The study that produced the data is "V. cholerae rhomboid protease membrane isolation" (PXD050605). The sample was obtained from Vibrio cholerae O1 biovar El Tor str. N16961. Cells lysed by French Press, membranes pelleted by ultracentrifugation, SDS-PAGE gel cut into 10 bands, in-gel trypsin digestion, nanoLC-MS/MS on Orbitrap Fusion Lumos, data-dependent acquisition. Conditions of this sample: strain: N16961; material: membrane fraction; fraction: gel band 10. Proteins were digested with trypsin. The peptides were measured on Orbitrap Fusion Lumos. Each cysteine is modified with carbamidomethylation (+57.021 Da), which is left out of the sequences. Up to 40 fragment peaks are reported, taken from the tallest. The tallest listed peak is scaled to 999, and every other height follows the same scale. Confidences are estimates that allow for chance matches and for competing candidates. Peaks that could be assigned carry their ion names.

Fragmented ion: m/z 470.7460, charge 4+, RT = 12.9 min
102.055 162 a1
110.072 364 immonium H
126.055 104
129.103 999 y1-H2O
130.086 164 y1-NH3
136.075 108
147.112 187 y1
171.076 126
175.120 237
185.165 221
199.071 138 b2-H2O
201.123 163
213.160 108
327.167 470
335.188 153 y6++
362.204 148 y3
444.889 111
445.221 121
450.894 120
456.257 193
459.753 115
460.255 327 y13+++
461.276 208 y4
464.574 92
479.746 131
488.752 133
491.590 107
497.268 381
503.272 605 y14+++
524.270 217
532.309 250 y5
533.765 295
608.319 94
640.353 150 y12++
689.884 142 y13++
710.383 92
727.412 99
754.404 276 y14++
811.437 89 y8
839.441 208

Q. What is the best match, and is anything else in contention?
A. ESGVEVNRPTAAHAVSQK, confident

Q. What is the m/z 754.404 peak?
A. Peak at m/z 754.404, assigned y14++: the last 14 residues (EVNRPTAAHAVSQK), charge 2+.

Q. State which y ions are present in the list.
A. y1, y3, y4, y5, y6, y8, y12, y13 and y14.

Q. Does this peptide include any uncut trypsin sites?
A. It has none.

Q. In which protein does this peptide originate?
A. Biopolymer transport protein exbD2 (exbD2, Q9ZHV9), residues 40 to 57.